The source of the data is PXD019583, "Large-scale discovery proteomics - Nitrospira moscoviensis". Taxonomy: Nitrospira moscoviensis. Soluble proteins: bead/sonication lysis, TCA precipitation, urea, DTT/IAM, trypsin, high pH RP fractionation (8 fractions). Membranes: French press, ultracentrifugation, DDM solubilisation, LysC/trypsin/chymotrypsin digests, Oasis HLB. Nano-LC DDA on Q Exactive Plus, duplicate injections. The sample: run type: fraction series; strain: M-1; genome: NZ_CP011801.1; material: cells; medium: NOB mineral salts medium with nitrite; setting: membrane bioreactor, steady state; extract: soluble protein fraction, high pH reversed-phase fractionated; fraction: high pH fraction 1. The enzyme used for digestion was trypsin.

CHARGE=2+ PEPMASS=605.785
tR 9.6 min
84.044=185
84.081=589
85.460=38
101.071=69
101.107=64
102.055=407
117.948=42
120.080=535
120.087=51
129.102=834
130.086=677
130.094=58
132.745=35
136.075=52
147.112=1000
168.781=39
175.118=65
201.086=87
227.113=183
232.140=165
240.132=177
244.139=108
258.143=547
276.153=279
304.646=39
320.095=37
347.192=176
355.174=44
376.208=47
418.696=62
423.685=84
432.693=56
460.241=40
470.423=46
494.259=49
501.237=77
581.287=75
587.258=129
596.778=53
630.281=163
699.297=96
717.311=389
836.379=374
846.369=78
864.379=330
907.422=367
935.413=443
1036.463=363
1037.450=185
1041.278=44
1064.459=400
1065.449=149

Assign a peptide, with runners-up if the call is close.
SRQEESFAEK [99%]

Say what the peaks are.
- y1, 147.112
- y2, 276.153
- y3, 347.192
- y4, 494.259
- y5, 581.287
- b2, 244.139
- b4, 501.237
- b5, 630.281
- b6, 717.311
- b7, 864.379
- b7 2+, 432.693
- b8, 935.413
- b9, 1064.459
- y1-H2O, 129.102
- y1-NH3, 130.086
- y2-H2O, 258.143
- b2-NH3, 227.113
- b3-NH3, 355.174
- b6-H2O, 699.297
- b7-H2O, 846.369
- b7-H2O 2+, 423.685
- a7, 836.379
- a8, 907.422
- a9, 1036.463
- p-H2O 2+, 596.778
- int. AE, 201.086
- imm. E-H2O, 84.044
- imm. K-NH3, 84.081
- imm. Q, 101.071
- imm. K, 101.107
- imm. E, 102.055
- imm. F, 120.080